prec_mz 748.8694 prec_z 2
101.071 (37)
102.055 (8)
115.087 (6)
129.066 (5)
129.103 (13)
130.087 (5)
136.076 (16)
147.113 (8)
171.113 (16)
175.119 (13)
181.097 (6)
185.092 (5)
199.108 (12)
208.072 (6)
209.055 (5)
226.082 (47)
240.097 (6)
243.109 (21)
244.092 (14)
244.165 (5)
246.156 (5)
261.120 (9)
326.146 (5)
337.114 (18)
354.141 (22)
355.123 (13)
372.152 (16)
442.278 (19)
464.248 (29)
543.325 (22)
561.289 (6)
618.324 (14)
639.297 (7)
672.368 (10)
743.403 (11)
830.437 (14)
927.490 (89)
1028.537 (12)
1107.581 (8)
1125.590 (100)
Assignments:
101.071  Q immonium
102.055  a_1
171.113  VA internal
175.119  y_1
181.097  PT-H2O internal
185.092  PS internal
199.108  PT internal
226.082  b_2-H2O
243.109  NQ internal
244.092  b_2
246.156  y_2
354.141  b_3-H2O
355.123  b_3-NH3
372.152  b_3
442.278  y_4
464.248  y_9^2
543.325  y_5
618.324  y_12-H2O^2
672.368  y_6
743.403  y_7
830.437  y_8
927.490  y_9
1028.537  y_10
1107.581  y_11-H2O
1125.590  y_11
Interpretation: ENQPTPSAETPVAR
Confidence: 99%
PTMs: none
Chemical formula: C62H101N19O24
Theoretical neutral mass: 1495.7267 Da
Mass error: -1.6 ppm
Matched intensity: 82%
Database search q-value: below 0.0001
Measured neutral mass: 1495.724 Da
Stretches of unproven order: E1-N2, P11-V12

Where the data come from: Sample from Drosophila melanogaster. Digested with trypsin. MS instrument: Q Exactive | fragmentation: HCD.